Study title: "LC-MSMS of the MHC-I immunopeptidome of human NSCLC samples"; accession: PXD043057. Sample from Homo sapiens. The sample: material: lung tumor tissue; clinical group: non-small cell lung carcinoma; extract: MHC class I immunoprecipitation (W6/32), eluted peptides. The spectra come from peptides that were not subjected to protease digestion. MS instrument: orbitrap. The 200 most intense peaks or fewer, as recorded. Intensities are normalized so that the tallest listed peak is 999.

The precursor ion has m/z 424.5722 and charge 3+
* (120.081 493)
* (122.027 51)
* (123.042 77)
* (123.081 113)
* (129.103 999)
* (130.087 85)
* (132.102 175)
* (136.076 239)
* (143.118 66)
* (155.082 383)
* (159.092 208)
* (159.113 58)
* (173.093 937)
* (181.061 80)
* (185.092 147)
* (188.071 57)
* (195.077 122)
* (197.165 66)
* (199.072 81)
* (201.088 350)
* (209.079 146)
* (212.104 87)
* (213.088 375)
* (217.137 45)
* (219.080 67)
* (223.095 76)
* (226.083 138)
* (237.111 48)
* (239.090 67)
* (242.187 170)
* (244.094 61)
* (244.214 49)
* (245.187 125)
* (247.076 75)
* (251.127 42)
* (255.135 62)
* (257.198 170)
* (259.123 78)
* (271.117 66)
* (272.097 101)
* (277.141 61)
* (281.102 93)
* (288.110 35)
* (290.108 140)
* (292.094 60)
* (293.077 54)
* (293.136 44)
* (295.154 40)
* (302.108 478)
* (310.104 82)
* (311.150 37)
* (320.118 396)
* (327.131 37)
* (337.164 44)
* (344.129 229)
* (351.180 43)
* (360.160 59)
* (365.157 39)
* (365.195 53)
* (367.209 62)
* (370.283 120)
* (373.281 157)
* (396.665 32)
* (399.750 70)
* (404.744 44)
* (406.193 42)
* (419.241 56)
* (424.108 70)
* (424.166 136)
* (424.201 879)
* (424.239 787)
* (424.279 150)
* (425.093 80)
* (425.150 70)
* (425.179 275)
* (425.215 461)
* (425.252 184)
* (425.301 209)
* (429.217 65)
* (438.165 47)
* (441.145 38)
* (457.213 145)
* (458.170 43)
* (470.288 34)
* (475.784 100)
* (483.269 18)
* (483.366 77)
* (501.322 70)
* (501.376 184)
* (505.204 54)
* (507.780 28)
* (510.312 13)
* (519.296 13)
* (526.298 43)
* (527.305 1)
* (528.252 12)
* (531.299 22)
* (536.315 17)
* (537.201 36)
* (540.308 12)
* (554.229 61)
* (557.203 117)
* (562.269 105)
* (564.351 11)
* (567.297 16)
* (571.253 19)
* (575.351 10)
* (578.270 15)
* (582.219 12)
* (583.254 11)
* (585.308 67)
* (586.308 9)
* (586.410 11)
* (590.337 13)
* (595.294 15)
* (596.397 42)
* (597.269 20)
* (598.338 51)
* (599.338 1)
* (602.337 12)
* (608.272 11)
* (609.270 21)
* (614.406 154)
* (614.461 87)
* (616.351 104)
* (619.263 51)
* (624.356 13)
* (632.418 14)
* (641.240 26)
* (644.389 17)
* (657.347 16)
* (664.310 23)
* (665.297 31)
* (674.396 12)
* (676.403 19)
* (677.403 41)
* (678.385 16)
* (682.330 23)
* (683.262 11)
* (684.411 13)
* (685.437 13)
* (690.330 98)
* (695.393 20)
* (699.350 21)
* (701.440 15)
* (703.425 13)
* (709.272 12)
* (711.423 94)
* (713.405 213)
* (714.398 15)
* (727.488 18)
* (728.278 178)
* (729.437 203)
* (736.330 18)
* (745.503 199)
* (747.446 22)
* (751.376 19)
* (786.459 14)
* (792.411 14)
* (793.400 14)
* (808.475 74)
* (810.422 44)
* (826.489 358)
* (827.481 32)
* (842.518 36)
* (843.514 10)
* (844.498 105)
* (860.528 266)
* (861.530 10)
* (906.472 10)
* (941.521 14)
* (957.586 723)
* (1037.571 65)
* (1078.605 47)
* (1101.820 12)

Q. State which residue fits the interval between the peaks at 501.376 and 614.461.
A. The step is 113.085; leucine or isoleucine (L/I) has residue mass 113.084 and matches it.

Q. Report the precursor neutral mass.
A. Taking the proton mass 1.00728 off the m/z and then multiplying by 3 gives 1270.695 Da.

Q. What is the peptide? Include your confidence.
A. AENPDMLKKLL 99%

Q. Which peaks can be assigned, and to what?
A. y1 132.102, a2 173.093, b2 201.088, y2 245.187, int(NPD) 327.131, int(PDM) 344.129, int(DML) 360.160, int(LKK) 370.283, y3 373.281, int(PDML) 457.213, int(NPDM) 458.170, y8-H2O^2 470.288, y4-H2O 483.366, int(MLKK) 501.322, y4 501.376, y9^2 536.315, int(PDMLK) 585.308, int(PDMLK) M+1 586.308, y5 614.461, int(PDMLKK) 713.405, y6 745.503, y7-H2O 842.518, y7-H2O M+1 843.514, y7 860.528, y7 M+1 861.530, y8 957.586